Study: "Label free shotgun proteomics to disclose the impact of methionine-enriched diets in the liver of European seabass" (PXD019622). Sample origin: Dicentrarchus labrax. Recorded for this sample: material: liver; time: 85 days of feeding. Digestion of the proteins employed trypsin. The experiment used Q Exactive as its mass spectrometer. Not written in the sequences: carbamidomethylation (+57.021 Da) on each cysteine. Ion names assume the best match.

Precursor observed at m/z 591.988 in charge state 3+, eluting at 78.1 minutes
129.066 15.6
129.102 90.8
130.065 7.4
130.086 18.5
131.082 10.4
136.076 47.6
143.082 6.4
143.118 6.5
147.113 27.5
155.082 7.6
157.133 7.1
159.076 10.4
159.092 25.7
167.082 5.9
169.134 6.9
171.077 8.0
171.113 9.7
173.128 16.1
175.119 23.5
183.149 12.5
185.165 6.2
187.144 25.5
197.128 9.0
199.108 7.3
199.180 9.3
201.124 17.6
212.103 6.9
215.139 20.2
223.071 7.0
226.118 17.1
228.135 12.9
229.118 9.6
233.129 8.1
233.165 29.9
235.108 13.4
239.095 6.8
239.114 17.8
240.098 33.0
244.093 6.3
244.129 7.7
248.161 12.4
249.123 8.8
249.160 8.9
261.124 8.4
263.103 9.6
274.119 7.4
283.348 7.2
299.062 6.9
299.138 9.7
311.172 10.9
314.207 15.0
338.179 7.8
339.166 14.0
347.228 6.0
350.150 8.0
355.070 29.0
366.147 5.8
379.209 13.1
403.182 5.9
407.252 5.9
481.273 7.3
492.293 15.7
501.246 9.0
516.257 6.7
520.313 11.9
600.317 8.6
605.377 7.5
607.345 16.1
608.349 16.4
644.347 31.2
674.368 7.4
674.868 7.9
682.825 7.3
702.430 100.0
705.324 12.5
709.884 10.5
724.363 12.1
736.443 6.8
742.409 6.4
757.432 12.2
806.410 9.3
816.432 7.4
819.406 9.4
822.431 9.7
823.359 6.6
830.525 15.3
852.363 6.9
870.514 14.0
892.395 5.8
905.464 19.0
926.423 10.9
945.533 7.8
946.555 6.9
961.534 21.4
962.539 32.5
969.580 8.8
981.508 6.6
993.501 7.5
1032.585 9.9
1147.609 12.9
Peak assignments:
y1+ 175.119
b2-H2O+ 239.114
b2-NH3+ 240.098
b3-H2O+ 338.179
b3-NH3+ 339.166
y3+ 379.209
int(SLDS) 403.182
y7-NH3++ 407.252
y4+ 492.293
y5+ 605.377
y12++ 674.368
y12++ M+1 674.868
y6+ 702.430
y13++ 709.884
b7-H2O+ 724.363
y7+ 830.525
b9-H2O+ 926.423
y9+ 1032.585
y10+ 1147.609
Sequences that fit:
1. QQVASLDSDKPILGFR, confident
Mods: none
Formula: C78H128N22O25
Intensity explained: 24%
Order not shown by the fragments: Q1-V3, S5-L6, S8-D9, G14-F15